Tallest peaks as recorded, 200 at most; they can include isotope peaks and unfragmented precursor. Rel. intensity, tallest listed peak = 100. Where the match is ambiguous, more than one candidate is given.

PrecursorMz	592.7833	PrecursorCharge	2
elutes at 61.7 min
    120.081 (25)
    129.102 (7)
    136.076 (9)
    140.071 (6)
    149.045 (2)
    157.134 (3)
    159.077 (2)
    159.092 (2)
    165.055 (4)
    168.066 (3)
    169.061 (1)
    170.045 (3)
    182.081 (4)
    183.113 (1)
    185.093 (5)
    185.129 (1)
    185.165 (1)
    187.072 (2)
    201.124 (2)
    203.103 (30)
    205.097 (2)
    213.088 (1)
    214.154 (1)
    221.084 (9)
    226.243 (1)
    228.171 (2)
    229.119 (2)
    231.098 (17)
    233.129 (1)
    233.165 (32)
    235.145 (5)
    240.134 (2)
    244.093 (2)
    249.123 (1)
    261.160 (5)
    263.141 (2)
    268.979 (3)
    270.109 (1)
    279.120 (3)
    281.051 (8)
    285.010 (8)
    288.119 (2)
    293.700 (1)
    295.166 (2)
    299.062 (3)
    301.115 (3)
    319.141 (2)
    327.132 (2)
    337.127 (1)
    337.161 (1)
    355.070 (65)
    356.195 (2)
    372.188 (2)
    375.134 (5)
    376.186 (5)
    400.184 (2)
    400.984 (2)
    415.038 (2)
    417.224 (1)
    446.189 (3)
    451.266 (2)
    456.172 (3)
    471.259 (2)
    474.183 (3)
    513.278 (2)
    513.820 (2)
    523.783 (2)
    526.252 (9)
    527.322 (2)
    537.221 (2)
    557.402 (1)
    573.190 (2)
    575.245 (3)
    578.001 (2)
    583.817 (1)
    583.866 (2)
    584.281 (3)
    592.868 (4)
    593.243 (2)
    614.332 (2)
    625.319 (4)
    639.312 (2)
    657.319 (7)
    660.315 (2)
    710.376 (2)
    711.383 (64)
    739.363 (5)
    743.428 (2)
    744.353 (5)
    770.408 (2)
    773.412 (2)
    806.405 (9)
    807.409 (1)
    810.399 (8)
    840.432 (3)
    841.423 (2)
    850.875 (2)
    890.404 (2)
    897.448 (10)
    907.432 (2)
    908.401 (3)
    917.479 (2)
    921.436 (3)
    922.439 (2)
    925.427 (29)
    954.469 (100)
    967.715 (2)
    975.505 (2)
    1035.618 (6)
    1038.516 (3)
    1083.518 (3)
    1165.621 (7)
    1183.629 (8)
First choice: TEGGEPYRLY 99%
Modified residues: none; Calculated monoisotopic mass: 1183.5510 Da; Intensity explained: 39%; Bond coverage: 9 of 9; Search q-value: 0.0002; Protein: Neutral alpha-glucosidase AB (GANAB, Q14697); Residues: 271-280; Observed mass: 1183.552 Da; Residues the ladder does not order: none
Interpreted peaks: y8 = 954.47, y5 = 711.38, a2 = 203.10, b2 = 231.10, y7 = 897.45, immonium Y = 136.08, y1 = 182.08, y9 = 1083.52, a5 = 446.19, b5-H2O = 456.17, b5 = 474.18, y6 = 840.43, EGG internal = 244.09, y2 = 295.17, b3 = 288.12, b8 = 890.40, y3 = 451.27, y4 = 614.33, b4-H2O = 327.13, y5²⁺ = 356.20, b3-H2O = 270.11, PYR internal = 417.22, b2-H2O = 213.09
Likely also present: FLDANVKESY (2+), giving b2 = 261.16, b3 = 376.19, y4 = 526.25, y5 = 625.32, y6 = 739.36, y7 = 810.40, b8 = 917.48, y8 = 925.43, y9 = 1038.52

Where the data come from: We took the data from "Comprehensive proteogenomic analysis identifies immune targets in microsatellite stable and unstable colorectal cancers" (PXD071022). Taxonomy: Homo sapiens. Sample conditions: material: primary tumor tissue (colon); clinical group: colorectal signet ring cell carcinoma; extract: HLA class I peptides (W6/32 immunoprecipitation). Enzyme field: none; sample not digested. The mass spectrometer used for acquisition was Orbitrap Ascend.